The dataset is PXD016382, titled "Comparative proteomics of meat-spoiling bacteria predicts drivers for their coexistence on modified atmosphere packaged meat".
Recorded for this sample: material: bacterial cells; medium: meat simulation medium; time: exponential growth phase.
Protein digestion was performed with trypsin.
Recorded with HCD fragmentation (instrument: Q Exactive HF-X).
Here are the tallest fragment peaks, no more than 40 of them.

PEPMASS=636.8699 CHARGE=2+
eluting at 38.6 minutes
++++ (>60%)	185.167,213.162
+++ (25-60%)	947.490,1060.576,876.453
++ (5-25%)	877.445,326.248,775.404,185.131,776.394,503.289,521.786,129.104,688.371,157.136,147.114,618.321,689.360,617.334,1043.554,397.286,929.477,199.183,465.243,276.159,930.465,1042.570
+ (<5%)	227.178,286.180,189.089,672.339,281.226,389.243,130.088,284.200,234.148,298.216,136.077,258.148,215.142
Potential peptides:
* VIIATSANNIEK (0.99)
Modifications: none | Precursor error: +13.1 ppm | Matched intensity: 88% | Cleavages seen: 10 of 11 | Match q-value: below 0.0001 | Measured neutral mass: 1271.725 Da | Residues whose order the peaks leave open: V1-I2
Peak assignments:
a2 185.17
b2 213.16
y9 947.49
y10 1060.58
y8 876.45
b3 326.25
y7 775.40
int. IA 185.13
y4 503.29
y10-H2O++ 521.79
y1-H2O 129.10
y6 688.37
int. IA-CO 157.14
y1 147.11
y5 617.33
y10-NH3 1043.55
b4 397.29
y9-H2O 929.48
int. II-CO 199.18
y9-H2O++ 465.24
y2 276.16
y9-NH3 930.47
y10-H2O 1042.57
int. II 227.18
int. IAT 286.18
int. TS 189.09
y3 389.24
y1-NH3 130.09
int. IIA 298.22
y2-H2O 258.15